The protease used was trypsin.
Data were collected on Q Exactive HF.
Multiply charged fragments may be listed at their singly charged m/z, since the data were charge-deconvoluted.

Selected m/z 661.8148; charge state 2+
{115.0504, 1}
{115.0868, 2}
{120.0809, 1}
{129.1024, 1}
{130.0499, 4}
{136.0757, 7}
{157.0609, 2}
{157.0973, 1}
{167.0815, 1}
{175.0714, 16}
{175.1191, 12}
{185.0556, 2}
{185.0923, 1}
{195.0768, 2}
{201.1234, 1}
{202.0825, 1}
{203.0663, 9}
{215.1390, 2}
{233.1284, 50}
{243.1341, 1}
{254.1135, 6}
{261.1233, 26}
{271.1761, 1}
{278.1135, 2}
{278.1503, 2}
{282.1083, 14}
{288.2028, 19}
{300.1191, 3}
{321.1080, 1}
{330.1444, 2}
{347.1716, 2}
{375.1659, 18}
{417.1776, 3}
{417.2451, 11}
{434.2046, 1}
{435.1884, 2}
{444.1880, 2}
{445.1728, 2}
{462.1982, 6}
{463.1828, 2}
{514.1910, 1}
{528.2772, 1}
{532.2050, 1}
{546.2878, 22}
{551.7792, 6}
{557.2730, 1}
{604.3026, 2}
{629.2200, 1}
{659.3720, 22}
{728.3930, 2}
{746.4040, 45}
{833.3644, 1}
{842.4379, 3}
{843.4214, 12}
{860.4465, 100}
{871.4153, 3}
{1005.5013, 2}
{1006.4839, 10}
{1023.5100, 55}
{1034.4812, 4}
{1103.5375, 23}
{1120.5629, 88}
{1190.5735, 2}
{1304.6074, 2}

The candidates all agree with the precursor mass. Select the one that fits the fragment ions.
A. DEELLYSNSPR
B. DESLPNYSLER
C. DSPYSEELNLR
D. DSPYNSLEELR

Answer: D, DSPYNSLEELR. A count of matched b and y ions gives 2 for A, 3 for B, 9 for C and 13 for D.

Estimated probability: 99%
Peak labels: 860.45 y7, 1120.56 y9, 1023.51 y8, 233.13 int(PY-CO), 746.40 y6, 261.12 int(PY), 1103.54 y9-NH3, 546.29 y4, 659.37 y5, 288.20 y2, 375.17 int(PYN), 175.07 a2, 282.11 b3-H2O, 843.42 y7-NH3, 175.12 y1, 417.25 y3, 1006.48 y8-NH3, 203.07 b2, 136.08 Imm-Y, 462.20 int(SPYN), 551.78 y9-H2O++, 842.44 y7-H2O, 300.12 b3, 1005.50 y8-H2O, 185.06 b2-H2O, 435.19 a4, 278.11 int(YN), 1190.57 y10-NH3, 463.18 b4, 604.30 y10++, 728.39 y6-H2O, 445.17 b4-H2O, 215.14 int(LE-CO), 243.13 int(LE), 202.08 int(NS), 185.09 int(SP), 167.08 int(SP-H2O), 528.28 y4-H2O, 157.10 int(SP-CO), 271.18 y2-NH3, 201.12 int(SL)